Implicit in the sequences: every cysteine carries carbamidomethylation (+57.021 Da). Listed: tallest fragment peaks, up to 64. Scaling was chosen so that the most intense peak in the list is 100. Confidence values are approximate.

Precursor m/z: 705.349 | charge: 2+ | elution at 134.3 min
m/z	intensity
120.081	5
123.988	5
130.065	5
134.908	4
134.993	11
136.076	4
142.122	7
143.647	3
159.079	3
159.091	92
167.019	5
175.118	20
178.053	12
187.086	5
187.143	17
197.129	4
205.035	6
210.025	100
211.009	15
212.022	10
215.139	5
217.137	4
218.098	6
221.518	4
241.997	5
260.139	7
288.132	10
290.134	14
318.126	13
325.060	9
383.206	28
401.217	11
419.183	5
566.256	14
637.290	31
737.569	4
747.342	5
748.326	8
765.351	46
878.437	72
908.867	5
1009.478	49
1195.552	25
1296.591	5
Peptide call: LTWMIQAFEDR
Assignment confidence: 99%
Formula: C64H96N16O18S
Calculated mass: 1408.6809 Da
Matched intensity: 66%
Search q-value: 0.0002
Peak identities:
175.118,y1 +R
419.183,y3 +ED
566.256,y4 +F
637.290,y5 +A
765.351,y6 +Q
878.437,y7 +I
1009.478,y8 +M
1195.552,y9 +W
1296.591,y10 +T
215.139,b2 +LT
401.217,b3 +W
747.342,y6-H2O
748.326,y6-NH3
197.129,b2-H2O
383.206,b3-H2O
187.143,a2
260.139,internal TW-CO
288.132,internal TW
318.126,internal WM
120.081,F immonium
159.091,W immonium

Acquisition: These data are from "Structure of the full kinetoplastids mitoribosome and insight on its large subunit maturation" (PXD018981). The study's record names Leishmania tarentolae and Trypanosoma cruzi cruzi. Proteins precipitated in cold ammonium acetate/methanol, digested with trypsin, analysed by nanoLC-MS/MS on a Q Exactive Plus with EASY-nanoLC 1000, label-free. The protease used was trypsin.